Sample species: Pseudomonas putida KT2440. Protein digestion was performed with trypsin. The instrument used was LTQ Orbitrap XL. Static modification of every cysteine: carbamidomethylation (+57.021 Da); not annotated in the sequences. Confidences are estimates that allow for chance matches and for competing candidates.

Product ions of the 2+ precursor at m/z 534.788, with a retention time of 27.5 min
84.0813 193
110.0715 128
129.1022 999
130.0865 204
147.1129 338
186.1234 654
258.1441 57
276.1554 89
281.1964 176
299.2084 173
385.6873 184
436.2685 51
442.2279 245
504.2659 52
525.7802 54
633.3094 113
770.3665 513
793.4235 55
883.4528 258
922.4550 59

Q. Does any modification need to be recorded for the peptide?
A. The answer is no.

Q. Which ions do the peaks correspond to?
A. y1-H2O = 129.1022 | b2 = 186.1234 | y6 = 770.3665 | y1 = 147.1129 | y7 = 883.4528 | y7(2+) = 442.2279 | y1-NH3 = 130.0865 | imm(K-NH3) = 84.0813 | y6(2+) = 385.6873 | b3-H2O = 281.1964 | b3 = 299.2084 | imm(H) = 110.0715 | y5 = 633.3094 | y2 = 276.1554 | b8 = 922.4550 | y2-H2O = 258.1441 | b7 = 793.4235 | p-H2O(2+) = 525.7802 | y4 = 504.2659 | b4 = 436.2685

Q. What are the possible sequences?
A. GKIHEEVEK
How sure: very high, 99%

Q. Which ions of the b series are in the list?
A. b2, b3, b4, b7 and b8.

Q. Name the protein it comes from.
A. GTPase Der (der, Q88PJ3), residues 254 to 262.

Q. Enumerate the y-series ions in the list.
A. y1, y2, y4, y5, y6 and y7.